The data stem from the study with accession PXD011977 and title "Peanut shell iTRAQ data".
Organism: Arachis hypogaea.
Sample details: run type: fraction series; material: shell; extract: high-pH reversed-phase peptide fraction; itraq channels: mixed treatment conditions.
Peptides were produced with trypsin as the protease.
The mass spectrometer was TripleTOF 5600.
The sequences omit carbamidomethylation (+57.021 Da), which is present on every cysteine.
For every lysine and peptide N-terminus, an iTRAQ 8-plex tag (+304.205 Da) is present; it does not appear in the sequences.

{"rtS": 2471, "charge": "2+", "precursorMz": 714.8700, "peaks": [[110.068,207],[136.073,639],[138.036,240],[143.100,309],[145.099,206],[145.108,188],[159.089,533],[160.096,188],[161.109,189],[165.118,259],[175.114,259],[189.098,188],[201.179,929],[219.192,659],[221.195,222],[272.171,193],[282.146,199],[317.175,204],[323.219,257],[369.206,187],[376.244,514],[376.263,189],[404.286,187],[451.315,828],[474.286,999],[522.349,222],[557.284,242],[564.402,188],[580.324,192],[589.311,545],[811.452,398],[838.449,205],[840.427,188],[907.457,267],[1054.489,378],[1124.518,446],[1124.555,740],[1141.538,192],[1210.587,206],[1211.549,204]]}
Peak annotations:
mz,ion
136.073,Y immonium
159.089,W immonium
474.286,y3
589.311,y4
840.427,b4
1141.538,b6
Possible identities:
1. AYWDDWLR (95%)
Modified residues: only the fixed ones; Calculated monoisotopic mass: 1427.7141 Da; Precursor error: +8.0 ppm; Matched intensity: 23%; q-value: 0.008; From protein: Alpha-1,3-mannosyl-glycoprotein 2-beta-N-acetylglucosaminyltransferase (Ahy_A01g004703, A0A445EWX8); Protein positions: 284-291; Species: Arachis hypogaea; Neutral mass: 1427.725 Da; Order taken from the database: A1-D4, L7-R8